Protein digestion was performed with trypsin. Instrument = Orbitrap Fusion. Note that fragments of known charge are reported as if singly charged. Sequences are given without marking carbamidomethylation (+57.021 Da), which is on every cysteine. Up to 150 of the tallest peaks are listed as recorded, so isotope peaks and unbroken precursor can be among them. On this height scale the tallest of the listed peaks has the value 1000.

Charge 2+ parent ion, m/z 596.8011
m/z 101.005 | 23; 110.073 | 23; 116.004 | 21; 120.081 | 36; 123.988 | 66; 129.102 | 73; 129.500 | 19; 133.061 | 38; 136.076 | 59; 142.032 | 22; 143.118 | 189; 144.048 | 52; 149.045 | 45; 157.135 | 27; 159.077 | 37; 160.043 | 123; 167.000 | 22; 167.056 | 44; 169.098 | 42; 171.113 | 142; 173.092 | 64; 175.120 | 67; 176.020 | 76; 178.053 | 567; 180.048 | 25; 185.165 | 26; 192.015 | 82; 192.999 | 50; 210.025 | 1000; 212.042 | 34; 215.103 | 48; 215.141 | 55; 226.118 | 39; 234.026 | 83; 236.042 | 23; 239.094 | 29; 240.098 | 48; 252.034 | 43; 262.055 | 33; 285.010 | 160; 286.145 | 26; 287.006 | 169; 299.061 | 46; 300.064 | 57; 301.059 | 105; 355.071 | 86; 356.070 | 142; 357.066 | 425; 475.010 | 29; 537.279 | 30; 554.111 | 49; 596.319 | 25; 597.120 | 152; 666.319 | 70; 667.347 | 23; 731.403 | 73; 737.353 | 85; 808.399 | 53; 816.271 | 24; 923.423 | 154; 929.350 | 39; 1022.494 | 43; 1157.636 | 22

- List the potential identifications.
  GLVDAAEYQAR [confident, 99%]

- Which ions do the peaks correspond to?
  y1: 175.120
y4: 537.279
y5: 666.319
y6: 737.353
y7: 808.399
y8: 923.423
y9: 1022.494
b2: 171.113
a2: 143.118
imm Y: 136.076

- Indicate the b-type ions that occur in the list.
  b2.

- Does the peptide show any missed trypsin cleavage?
  Zero.